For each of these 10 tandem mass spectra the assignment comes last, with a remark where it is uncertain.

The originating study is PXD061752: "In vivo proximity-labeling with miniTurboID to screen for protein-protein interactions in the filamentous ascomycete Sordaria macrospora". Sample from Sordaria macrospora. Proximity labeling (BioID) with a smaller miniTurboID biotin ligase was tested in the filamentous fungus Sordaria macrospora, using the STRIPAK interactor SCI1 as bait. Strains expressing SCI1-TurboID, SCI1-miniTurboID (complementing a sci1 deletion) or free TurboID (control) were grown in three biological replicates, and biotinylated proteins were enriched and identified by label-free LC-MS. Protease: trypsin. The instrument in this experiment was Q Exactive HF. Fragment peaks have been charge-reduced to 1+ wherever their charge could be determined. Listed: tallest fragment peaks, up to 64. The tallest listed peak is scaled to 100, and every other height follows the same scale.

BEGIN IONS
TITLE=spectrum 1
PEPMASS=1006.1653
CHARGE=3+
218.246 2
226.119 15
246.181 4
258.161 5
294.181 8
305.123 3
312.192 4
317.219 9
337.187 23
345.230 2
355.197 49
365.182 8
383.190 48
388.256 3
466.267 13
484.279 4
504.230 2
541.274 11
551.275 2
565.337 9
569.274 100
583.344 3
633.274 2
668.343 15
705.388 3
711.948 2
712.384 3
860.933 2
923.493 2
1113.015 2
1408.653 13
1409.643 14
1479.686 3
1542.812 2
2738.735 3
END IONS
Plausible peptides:
1. [-17.0265]-QGTIWVPTLATVESAAPQFMEDC[+57.0215]LAAVK - fairly confident, 90%
Peak assignments:
int(PQ) 226.119
y_2 246.181
int(PTL-18) 294.181
int(PTL) 312.192
y_3 317.219
a_4 355.197
b_4-18 365.182
b_4 383.190
y_4 388.256
int(PTLAT) 484.279
int(PQFM) 504.230
a_5 541.274
b_5 569.274
int(PTLATV) 583.344
int(PQFME) 633.274
b_6 668.343
y_12 1408.653
y_13 1479.686

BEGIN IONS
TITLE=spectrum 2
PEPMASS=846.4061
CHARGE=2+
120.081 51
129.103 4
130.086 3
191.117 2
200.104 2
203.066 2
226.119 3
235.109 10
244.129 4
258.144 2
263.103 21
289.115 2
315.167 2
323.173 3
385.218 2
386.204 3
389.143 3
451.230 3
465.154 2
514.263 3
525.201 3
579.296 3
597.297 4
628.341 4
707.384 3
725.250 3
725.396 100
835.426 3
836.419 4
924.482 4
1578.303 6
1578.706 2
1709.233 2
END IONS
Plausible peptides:
1. FDFDSGVAQPPQQQK - fairly confident, 90%
Peak assignments:
immonium F 120.081
y_1-18 129.103
y_1-17 130.086
int(AQ) 200.104
int(DS) 203.066
int(QP) 226.119
a_2 235.109
int(SGV) 244.129
y_2-17 258.144
b_2 263.103
int(SGVA) 315.167
int(QPP) 323.173
y_3-18 385.218
y_3-17 386.204
int(QPPQ) 451.230
y_4-17 514.263
b_4 525.201
y_5 628.341
y_6 725.396
y_7-17 836.419
y_8 924.482

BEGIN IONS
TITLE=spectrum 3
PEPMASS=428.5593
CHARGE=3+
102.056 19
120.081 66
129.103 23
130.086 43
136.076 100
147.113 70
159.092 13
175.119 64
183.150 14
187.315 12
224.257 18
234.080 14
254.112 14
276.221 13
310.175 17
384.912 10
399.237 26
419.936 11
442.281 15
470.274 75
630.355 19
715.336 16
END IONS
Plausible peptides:
1. RLEAVEEFYK - confident, 99%
Peak assignments:
immonium E 102.056
immonium F 120.081
y_1-18 129.103
y_1-17 130.086
immonium Y 136.076
y_1 147.113
y_2 310.175
b_3 399.237
a_4 442.281
b_4 470.274
y_5 715.336

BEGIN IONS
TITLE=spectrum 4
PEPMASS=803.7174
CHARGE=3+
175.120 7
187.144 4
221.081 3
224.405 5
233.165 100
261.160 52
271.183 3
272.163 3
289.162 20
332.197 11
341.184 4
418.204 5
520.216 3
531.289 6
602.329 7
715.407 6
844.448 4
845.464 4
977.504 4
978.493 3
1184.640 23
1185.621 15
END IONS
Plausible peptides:
1. FLASMSSTNNGDPDKELAIENR - fairly confident, 90%
Peak assignments:
y_1 175.120
a_2 233.165
b_2 261.160
int(LAS) 272.163
y_2 289.162
b_3 332.197
int(PDK) 341.184
y_3 418.204
y_4 531.289
y_5 602.329
y_6 715.407
y_7 844.448
y_10 1184.640

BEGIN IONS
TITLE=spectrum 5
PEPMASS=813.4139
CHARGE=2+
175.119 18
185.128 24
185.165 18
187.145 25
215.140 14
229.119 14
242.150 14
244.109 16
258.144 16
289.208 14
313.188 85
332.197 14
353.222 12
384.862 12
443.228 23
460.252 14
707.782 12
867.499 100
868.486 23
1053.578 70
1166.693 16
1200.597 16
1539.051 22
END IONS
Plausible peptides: unassigned

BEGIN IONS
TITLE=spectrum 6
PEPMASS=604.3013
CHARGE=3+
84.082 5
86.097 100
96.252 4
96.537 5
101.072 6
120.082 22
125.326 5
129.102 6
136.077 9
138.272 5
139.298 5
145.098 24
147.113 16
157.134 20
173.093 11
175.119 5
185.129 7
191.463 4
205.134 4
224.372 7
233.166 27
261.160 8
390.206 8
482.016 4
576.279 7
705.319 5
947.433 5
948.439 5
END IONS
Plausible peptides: not identified

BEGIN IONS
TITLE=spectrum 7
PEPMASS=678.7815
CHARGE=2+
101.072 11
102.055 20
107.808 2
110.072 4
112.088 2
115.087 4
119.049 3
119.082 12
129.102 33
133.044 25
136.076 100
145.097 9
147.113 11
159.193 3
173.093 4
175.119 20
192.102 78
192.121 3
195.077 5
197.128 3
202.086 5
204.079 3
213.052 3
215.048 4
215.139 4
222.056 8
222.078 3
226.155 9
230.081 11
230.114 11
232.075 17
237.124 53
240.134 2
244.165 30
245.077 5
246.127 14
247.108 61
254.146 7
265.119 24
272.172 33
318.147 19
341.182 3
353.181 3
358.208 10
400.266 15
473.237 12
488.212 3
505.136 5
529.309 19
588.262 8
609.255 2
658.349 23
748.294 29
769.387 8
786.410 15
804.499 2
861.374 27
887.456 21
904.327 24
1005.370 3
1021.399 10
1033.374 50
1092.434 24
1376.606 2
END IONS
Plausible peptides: unidentified

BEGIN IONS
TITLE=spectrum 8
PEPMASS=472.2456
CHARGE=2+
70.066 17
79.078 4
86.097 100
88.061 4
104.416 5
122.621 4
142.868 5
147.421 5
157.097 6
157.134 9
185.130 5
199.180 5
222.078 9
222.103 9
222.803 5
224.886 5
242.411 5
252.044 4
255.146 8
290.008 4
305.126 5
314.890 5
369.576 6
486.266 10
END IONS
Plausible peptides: unassigned

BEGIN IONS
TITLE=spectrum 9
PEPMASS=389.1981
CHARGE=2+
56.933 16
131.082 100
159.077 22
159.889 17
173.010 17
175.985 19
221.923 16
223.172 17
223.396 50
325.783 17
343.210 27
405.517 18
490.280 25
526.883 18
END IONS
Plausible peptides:
1. SAEFPAR - tentative, 60%
2. anything else - tentative, 40%
Peak assignments:
a_2 131.082
b_2 159.077
y_3 343.210
y_4 490.280

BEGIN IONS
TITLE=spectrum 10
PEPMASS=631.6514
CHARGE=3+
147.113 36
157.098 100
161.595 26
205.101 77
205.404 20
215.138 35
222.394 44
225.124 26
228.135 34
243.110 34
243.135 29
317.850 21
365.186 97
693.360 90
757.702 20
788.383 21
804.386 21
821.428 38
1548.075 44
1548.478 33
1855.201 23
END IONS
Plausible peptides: no peptide assigned